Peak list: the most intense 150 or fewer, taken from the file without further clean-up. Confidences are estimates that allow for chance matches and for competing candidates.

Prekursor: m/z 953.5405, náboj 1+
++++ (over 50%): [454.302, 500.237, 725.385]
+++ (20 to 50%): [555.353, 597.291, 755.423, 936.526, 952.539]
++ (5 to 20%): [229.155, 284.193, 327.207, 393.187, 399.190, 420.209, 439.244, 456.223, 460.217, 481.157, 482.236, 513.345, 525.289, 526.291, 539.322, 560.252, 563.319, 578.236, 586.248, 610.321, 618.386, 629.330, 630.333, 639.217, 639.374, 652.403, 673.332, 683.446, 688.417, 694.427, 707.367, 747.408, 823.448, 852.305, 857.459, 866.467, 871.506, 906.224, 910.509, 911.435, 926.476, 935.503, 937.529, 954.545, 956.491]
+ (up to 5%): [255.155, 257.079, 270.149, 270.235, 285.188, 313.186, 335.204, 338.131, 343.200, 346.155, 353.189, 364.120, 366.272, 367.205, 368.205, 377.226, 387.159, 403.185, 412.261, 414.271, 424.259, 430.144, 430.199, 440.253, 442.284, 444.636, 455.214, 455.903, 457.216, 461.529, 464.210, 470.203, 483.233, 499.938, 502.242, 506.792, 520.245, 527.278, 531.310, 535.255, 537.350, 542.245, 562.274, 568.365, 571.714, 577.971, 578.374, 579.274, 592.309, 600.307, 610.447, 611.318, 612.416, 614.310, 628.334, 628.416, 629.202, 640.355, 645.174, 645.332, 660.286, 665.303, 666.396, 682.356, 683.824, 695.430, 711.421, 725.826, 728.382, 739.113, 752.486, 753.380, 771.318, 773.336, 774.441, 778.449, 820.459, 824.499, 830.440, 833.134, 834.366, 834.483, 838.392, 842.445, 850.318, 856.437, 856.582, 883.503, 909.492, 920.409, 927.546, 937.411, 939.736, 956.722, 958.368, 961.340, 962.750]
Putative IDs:
1) PTAETPKPL, probability 98%
Elemental formula: C43H72N10O14
Monoisotopic mass: 952.5229 Da
Intensity explained: 38%
Bonds covered: 6 of 8
Stretches of unproven order: P1-T2, P8-L9
Annotated peaks: 229.16: y2, 270.15: b3, 327.21: int TPK, 399.19: b4, 403.19: int TAET, 424.26: int TPKP, 454.30: y4, 500.24: b5, 555.35: y5, 579.27: b6-H2O, 597.29: b6, 707.37: b7-H2O, 725.39: b7, 755.42: y7

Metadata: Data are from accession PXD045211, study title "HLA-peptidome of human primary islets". Source species: Homo sapiens. The sample: material: pancreatic islets; clinical group: non-diabetic donor; treatment: none (untreated); extract: HLA class I-bound peptides (W6/32 immunoprecipitation). Digestion: none; peptides measured without protease treatment. Spectra were acquired on timsTOF SCP.